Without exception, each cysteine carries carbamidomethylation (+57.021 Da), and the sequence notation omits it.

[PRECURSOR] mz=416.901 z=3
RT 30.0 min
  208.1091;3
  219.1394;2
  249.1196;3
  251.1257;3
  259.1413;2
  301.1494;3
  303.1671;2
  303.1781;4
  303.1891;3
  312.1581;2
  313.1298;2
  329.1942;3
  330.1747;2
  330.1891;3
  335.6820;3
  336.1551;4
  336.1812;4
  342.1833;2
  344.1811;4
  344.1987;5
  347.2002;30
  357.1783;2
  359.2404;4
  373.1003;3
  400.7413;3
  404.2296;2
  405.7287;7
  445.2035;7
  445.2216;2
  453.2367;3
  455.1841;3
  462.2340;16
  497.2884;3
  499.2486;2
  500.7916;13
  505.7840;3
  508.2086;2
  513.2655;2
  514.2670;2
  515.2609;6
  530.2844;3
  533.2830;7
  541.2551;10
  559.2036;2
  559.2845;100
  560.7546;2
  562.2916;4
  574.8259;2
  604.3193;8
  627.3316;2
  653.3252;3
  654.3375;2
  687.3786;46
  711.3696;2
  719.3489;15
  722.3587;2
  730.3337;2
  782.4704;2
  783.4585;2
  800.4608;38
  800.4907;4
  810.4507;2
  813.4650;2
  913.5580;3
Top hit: TFSIIKPDATR
Reliability: firm
Bond coverage: 7 of 10
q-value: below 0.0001
Protein's organism: Caulobacter vibrioides
Residues the ladder does not order: T1-F2, A9-R11
Peak assignments: 249.1196 -> b2 | 259.1413 -> y2-NH3 | 329.1942 -> y3-H2O | 330.1747 -> y3-NH3 | 335.6820 -> y6-NH3^2+ | 336.1551 -> b3 | 344.1987 -> y6^2+ | 347.2002 -> y3 | 400.7413 -> y7^2+ | 445.2035 -> y4-NH3 | 462.2340 -> y4 | 500.7916 -> y9^2+ | 559.2845 -> y5 | 687.3786 -> y6 | 800.4608 -> y7 | 913.5580 -> y8

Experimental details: Sample: Caulobacter vibrioides NA1000. The sample: strain: NA1000; material: whole cells. Protease: trypsin. Instrument used: timsTOF Pro.